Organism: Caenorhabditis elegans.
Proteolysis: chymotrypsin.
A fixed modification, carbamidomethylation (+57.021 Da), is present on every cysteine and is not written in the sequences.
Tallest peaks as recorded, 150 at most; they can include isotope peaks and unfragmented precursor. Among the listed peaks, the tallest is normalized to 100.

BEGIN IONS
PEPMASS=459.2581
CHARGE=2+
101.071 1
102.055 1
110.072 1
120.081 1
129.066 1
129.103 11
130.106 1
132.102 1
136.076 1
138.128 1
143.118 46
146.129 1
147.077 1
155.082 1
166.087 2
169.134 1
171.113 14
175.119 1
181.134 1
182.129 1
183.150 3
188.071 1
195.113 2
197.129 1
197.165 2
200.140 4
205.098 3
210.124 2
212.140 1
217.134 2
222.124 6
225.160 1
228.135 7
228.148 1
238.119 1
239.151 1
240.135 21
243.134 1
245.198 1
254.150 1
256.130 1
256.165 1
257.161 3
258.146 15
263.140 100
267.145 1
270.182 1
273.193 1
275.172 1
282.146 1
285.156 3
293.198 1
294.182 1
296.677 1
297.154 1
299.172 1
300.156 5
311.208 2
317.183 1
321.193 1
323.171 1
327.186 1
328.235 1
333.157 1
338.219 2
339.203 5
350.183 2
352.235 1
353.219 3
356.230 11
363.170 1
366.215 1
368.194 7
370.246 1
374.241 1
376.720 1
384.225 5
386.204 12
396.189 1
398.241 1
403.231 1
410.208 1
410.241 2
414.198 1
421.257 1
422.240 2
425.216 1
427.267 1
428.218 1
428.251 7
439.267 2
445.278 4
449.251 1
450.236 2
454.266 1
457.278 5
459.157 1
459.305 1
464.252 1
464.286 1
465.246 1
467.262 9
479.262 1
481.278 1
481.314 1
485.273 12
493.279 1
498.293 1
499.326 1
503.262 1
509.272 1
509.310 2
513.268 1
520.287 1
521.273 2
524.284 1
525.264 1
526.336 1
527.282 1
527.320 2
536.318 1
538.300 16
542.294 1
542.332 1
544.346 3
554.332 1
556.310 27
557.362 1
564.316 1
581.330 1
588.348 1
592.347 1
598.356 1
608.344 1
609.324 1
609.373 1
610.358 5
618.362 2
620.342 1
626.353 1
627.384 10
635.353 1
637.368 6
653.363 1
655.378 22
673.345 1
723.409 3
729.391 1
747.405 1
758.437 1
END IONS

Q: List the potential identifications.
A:
- GIEKQVPF, probability 0.99

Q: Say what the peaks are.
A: 166.087: y(1), 263.140: y(2), 618.362: y(5), 747.405: y(6), 171.113: b(2), 300.156: b(3), 428.251: b(4), 556.310: b(5), 655.378: b(6), 376.720: b(7) 2+, 729.391: y(6)-H2O, 282.146: b(3)-H2O, 410.241: b(4)-H2O, 538.300: b(5)-H2O, 637.368: b(6)-H2O, 143.118: a(2), 627.384: a(6), 169.134: int(VP-CO), 197.129: int(VP), 200.140: int(QV-CO), 228.135: int(QV), 240.135: int(EK-H2O), 243.134: int(IE), 257.161: int(KQ), 258.146: int(EK), 356.230: int(KQV), 368.194: int(EKQ-H2O), 386.204: int(EKQ), 485.273: int(EKQV), 101.071: Imm-Q, 102.055: Imm-E, 120.081: Imm-F

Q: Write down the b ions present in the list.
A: b2, b3, b4, b5, b6 and b7.

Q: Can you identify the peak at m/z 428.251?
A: m/z 428.251 is assigned as b(4), that is, the first 4 residues (GIEK), charge 1+.

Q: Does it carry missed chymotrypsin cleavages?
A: Zero missed sites.

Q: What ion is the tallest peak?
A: That's y(2) at m/z 263.140, in other words the last 2 residues (PF), charge 1+.